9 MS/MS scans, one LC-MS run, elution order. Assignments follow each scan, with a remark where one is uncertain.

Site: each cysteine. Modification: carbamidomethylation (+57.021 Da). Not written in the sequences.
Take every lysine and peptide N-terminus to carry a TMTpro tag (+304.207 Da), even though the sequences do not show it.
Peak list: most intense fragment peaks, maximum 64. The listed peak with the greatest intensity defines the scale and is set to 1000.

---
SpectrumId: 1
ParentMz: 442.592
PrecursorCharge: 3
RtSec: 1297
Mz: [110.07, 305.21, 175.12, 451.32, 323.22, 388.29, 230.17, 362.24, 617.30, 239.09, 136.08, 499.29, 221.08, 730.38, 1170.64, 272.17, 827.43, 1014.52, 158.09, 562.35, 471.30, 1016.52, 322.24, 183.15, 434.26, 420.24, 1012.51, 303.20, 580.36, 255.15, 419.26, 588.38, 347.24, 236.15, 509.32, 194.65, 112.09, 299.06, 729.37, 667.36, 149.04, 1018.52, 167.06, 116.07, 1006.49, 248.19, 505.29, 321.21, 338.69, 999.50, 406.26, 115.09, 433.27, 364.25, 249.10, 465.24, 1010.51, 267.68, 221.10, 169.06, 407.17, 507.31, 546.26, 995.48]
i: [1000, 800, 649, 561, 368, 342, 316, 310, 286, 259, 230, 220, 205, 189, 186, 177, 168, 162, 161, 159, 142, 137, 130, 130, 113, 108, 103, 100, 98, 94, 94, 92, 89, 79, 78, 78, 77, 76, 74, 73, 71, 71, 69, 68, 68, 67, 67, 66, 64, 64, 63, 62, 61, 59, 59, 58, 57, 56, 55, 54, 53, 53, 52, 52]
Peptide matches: not identified
Precursor neutral mass: 1324.754 Da

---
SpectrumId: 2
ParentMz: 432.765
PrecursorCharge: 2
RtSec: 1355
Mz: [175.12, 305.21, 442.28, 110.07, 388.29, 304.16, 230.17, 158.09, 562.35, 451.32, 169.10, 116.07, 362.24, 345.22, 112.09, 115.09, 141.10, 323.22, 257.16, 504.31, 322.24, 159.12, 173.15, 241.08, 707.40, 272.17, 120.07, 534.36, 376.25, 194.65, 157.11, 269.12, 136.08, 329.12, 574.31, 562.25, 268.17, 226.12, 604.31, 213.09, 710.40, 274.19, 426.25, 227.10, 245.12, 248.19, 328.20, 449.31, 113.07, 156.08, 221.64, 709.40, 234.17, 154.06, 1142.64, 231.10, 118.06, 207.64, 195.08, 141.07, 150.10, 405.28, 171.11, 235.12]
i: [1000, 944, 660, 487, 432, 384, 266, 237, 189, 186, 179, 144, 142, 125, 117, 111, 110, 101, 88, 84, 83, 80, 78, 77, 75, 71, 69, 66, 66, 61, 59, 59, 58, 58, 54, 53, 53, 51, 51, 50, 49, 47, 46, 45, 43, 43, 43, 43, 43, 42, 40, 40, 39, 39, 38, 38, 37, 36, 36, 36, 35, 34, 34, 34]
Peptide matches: no confident match
Precursor neutral mass: 863.515 Da

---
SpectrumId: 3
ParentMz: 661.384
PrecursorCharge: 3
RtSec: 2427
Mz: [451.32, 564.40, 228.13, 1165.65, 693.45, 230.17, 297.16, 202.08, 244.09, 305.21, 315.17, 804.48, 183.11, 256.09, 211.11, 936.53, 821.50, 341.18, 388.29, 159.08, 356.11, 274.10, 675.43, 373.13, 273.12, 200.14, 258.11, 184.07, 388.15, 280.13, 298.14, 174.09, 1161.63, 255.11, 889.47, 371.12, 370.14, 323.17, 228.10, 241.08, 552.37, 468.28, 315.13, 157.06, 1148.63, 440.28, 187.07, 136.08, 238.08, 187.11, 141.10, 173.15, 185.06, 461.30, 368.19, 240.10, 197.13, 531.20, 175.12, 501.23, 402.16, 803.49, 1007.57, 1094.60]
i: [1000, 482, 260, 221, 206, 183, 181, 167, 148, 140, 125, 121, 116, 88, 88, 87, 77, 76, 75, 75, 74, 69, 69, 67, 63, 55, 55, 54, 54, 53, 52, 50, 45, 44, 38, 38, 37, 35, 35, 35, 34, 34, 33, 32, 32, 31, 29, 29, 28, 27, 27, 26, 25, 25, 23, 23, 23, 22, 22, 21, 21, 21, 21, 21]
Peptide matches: no confident match
Precursor neutral mass: 1981.130 Da

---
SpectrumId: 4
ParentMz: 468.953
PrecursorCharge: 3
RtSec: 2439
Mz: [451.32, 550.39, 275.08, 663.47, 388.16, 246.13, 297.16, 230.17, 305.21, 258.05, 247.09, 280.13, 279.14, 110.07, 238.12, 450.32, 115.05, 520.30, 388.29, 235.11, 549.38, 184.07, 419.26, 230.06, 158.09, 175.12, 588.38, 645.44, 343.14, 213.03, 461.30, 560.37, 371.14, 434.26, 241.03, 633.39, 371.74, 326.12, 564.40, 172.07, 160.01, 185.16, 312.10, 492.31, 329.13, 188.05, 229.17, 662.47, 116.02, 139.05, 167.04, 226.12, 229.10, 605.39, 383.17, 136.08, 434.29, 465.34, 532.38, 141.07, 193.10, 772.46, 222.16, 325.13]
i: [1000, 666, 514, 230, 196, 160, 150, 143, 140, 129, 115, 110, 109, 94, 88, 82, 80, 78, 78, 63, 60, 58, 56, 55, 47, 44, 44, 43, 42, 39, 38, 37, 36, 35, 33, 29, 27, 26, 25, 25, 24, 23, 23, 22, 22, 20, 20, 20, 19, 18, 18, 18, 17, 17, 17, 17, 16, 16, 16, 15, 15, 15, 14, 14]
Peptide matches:
- NTLPSHK (toss-up, 50%)
- another sequence or form (toss-up, 50%)
Precursor neutral mass: 1403.837 Da
Labelled peaks: 110.07: imm(H); 305.21: whole tag; 419.26: b1; 434.29: y1-NH3; 451.32: y1; 492.31: a2; 520.30: b2; 588.38: y2; 605.39: a3; 633.39: b3; 772.46: y4

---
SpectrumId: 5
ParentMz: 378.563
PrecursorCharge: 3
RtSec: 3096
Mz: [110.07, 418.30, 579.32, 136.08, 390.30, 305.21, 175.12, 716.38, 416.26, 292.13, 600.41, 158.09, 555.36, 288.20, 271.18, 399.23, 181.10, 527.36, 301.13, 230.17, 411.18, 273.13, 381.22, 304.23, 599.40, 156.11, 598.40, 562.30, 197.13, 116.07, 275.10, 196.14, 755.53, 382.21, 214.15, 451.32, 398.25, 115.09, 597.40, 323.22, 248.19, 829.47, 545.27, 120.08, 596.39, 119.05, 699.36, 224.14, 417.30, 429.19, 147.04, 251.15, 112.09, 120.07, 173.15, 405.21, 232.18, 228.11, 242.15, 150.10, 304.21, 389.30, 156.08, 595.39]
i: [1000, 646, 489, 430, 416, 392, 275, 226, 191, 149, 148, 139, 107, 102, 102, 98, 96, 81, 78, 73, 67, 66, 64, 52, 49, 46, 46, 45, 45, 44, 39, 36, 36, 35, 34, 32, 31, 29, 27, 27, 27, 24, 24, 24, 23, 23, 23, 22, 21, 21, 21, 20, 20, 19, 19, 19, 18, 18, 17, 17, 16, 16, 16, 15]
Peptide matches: not identified
Precursor neutral mass: 1132.667 Da

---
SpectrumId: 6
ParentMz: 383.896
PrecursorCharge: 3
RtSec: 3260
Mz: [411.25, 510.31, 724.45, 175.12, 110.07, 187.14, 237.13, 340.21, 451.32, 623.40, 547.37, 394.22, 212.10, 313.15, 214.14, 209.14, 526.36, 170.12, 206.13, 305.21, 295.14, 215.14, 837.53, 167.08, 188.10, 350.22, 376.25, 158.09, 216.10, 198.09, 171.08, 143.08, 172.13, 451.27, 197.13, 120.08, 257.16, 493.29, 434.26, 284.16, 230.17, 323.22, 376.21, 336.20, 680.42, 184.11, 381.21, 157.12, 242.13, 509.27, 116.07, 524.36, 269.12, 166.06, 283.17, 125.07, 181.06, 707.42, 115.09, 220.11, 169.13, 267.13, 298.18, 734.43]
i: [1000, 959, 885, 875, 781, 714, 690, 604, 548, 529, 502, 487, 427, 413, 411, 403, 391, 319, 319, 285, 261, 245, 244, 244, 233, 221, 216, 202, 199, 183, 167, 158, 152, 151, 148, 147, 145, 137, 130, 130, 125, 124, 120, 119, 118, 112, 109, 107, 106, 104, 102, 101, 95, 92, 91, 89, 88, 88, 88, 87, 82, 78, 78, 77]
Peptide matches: none found
Precursor neutral mass: 1148.666 Da

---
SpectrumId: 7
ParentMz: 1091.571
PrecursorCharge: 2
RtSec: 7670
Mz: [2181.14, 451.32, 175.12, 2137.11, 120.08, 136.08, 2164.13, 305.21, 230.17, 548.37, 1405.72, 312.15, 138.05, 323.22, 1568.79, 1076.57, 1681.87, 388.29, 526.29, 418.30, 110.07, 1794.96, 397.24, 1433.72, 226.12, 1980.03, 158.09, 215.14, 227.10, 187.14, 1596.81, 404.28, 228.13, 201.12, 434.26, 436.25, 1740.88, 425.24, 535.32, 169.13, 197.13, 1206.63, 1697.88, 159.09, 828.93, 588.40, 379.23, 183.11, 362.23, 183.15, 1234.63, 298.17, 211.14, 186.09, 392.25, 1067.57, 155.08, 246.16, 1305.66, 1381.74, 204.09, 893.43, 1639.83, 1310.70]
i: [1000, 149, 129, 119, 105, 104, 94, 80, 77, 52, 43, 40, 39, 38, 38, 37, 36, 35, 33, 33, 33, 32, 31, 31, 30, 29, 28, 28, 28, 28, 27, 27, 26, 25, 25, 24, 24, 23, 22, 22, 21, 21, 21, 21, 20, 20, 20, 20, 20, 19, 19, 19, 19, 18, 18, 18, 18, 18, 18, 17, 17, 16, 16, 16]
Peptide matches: no reliable match
Precursor neutral mass: 2181.127 Da

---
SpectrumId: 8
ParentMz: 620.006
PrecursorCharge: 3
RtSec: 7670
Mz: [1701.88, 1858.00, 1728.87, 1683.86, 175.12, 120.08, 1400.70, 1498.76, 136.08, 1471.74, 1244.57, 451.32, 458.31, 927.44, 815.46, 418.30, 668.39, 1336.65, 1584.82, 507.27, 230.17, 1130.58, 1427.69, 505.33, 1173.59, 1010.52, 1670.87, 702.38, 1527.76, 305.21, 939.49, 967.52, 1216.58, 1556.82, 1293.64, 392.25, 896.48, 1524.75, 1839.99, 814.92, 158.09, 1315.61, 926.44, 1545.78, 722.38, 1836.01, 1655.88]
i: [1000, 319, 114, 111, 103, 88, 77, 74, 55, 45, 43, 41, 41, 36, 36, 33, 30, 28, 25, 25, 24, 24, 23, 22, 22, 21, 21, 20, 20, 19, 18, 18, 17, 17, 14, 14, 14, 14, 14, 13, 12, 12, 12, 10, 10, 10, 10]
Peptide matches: unknown
Precursor neutral mass: 1856.996 Da

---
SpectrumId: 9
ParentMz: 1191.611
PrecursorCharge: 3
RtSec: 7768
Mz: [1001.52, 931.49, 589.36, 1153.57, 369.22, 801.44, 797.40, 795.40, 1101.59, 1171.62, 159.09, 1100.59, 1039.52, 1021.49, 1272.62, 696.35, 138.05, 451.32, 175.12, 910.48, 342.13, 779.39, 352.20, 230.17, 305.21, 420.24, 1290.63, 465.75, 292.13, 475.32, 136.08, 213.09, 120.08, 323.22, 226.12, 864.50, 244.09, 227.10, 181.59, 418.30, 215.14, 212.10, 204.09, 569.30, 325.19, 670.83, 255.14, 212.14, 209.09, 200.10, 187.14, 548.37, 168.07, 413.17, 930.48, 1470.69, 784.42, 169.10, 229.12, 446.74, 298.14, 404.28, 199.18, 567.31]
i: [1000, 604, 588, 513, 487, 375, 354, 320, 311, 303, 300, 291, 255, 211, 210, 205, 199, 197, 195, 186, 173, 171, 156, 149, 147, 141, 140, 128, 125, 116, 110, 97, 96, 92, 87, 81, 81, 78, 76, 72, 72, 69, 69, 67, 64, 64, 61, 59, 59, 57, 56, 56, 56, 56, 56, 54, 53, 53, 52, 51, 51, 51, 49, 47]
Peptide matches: not identified
Precursor neutral mass: 3571.811 Da

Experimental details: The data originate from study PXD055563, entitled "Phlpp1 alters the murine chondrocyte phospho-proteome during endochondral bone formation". Origin (species): Mus musculus. Sample conditions: material: chondrocytes; extract: total protein (unenriched); fraction: 10. Proteins were cut into peptides with trypsin. Instrument for these spectra: Orbitrap Fusion Lumos.